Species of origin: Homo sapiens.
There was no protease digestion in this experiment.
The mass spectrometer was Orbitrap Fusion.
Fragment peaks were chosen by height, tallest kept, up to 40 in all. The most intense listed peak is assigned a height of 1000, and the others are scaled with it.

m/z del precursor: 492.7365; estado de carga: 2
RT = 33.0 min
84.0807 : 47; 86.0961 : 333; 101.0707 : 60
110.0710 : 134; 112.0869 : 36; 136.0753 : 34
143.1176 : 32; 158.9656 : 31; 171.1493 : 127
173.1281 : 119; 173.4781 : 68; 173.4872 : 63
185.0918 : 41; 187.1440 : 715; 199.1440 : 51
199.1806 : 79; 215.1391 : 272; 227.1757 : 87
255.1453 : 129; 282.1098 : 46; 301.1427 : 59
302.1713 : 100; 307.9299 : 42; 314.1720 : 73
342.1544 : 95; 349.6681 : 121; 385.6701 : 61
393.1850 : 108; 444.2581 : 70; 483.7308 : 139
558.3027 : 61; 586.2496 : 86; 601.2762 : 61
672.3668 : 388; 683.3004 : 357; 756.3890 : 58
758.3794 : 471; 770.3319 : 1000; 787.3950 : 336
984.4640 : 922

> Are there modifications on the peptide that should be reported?
No.

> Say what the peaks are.
y2 +HV	255.1453
y5 +DSE	586.2496
y6 +P	683.3004
y6^2+	342.1544
y7 +S	770.3319
y7^2+	385.6701
b2 +TL	215.1391
b3 +S	302.1713
a2	187.1440
parent-H2O^2+	483.7308
parent	984.4640
int. SP	185.0918
Imm-L/I	86.0961
Imm-H	110.0710

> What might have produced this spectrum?
  TLSPDSEHV: 99%

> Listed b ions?
b2 and b3.

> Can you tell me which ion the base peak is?
m/z 770.3319, ion y7, the last 7 residues (SPDSEHV), charge 1+.

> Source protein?
A-kinase anchor protein 9 (AKAP9, Q99996), residues 3688 to 3696.

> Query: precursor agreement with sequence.
The m/z calculates to 492.7353, so the error is +2.5 ppm.